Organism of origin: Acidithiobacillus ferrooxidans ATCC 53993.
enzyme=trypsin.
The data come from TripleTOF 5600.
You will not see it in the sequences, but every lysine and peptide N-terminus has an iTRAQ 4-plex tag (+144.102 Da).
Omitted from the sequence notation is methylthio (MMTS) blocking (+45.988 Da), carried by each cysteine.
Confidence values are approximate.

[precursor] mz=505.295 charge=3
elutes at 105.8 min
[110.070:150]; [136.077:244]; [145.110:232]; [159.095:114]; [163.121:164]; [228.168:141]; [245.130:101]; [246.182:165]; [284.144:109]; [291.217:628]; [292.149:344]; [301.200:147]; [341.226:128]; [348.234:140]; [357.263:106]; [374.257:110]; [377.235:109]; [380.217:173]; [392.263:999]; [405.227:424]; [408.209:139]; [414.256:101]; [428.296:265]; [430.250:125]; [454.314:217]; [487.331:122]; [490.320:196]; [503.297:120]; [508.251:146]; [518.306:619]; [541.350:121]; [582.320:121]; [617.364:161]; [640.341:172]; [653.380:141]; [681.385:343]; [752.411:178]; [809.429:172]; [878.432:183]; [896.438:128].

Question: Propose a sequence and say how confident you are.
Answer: {"M(+15.99)LIYAGSLITK": "99%"}

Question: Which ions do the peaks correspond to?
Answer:
291.22,y1 +K
392.26,y2 +T
292.15,b1 +M(+15.99)
405.23,b2 +L
518.31,b3 +I
681.39,b4 +Y
752.41,b5 +A
809.43,b6 +G
374.26,y2-H2O
487.33,y3-H2O
454.31,b3-CH4SO
377.24,a2
490.32,a3
653.38,a4
136.08,immonium Y
145.11,cleaved tag

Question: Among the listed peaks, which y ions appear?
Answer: y1 and y2.